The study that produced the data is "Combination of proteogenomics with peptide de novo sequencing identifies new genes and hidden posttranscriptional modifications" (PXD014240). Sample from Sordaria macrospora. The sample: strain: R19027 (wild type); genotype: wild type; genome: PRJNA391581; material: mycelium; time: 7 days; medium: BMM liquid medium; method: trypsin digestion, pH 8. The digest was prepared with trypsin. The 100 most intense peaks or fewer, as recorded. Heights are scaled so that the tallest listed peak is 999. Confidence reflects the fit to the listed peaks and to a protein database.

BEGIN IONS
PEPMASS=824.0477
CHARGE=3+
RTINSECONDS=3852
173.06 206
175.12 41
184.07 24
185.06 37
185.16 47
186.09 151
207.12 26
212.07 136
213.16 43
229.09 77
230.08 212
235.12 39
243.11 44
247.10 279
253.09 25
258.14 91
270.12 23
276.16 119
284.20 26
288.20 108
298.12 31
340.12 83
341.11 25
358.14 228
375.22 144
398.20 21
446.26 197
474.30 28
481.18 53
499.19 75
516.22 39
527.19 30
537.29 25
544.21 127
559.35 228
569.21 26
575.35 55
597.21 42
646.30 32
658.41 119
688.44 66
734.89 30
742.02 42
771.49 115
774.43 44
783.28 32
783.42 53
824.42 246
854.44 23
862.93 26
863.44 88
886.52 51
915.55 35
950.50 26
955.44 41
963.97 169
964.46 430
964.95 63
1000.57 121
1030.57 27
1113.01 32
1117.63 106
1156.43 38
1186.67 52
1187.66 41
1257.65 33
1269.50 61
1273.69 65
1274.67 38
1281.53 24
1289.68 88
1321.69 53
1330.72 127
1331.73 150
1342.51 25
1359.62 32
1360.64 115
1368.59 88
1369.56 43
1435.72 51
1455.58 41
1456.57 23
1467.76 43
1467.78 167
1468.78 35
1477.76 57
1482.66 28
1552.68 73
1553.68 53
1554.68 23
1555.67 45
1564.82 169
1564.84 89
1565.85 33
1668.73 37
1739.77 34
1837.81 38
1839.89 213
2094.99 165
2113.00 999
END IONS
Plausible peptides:
  DGGQWSDC(cam)PHGSSVNDLVLAVEK: confident
Mass error: -0.7 ppm; Backbone bonds with an ion: 19 of 22; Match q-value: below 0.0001; Protein: Gamma interferon inducible lysosomal thiol reductase (SMACR_07058, A0A8S8ZDU8); Protein positions: 324-346; Neutral mass: 2469.121 Da; Residues the ladder does not order: D1-G2, S13-V14, E22-K23
Peak annotations: b(2) (173.06) | internal LV-CO (185.16) | internal GQ (186.09) | internal PH-CO (207.12) | b(3)-H2O (212.07) | internal LV (213.16) | b(3) (230.08) | internal PH (235.12) | internal GGQ (243.11) | y(2)-H2O (258.14) | y(2) (276.16) | internal VLA (284.20) | b(4)-H2O (340.12) | b(4)-NH3 (341.11) | b(4) (358.14) | y(3) (375.22) | y(4) (446.26) | a(5) (516.22) | b(5)-NH3 (527.19) | b(5) (544.21) | y(5) (559.35) | y(6) (658.41) | y(7) (771.49) | y(16)²⁺ (862.93) | y(8) (886.52) | y(18)-NH3²⁺ (955.44) | y(18)²⁺ (963.97) | y(9) (1000.57) | y(11) (1186.67) | y(12) (1273.69) | y(13) (1330.72) | y(14) (1467.78) | y(14) 13C (1468.78) | y(15) (1564.84) | y(15) 13C (1565.85) | y(17) (1839.89) | y(19)-H2O (2094.99) | y(19) (2113.00)